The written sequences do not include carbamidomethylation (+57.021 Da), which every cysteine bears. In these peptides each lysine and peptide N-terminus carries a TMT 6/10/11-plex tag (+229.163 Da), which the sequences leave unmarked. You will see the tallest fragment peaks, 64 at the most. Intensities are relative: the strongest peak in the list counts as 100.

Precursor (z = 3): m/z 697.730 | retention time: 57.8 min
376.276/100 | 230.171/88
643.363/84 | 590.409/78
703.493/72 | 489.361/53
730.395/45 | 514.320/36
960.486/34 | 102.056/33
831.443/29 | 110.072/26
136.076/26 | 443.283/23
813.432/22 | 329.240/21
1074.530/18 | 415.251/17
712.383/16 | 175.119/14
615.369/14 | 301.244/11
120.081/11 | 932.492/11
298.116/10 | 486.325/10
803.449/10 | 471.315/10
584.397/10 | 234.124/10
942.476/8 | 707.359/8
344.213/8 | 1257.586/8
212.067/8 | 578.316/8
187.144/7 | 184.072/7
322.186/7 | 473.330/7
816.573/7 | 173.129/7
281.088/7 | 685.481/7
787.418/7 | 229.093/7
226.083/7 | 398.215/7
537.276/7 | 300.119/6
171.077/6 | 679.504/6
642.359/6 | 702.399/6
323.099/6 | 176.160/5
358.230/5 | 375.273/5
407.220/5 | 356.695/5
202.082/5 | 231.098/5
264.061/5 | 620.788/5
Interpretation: VNAESTENNSLLTIK [0.99]
Formula: C84[13C]8H157N21[15N]2O31 | Monoisotopic mass: 2090.1625 Da | Protein: Titin (Ttn, A2ASS6) | Species: Mus musculus | Order not fixed by the main ion series: N9-S10
Labelled peaks:
* 376.276 = y1
* 489.361 = y2
* 590.409 = y3
* 703.493 = y4
* 816.573 = y5
* 329.240 = b1
* 443.283 = b2
* 514.320 = b3
* 643.363 = b4
* 730.395 = b5
* 831.443 = b6
* 960.486 = b7
* 1074.530 = b8
* 685.481 = y4-H2O
* 712.383 = b5-H2O
* 813.432 = b6-H2O
* 942.476 = b7-H2O
* 1257.586 = b10-H2O
* 301.244 = a1
* 486.325 = a3
* 615.369 = a4
* 702.399 = a5
* 803.449 = a6
* 932.492 = a7
* 184.072 = internal NS-H2O
* 202.082 = internal NS
* 229.093 = internal NN
* 231.098 = internal TE
* 102.056 = immonium E
* 230.171 = cleaved tag

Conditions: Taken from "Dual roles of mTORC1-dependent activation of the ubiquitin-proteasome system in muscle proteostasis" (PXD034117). Source species: Mus musculus. The sample: material: skeletal muscle. Digested with trypsin. Instrument for these spectra: Q Exactive HF.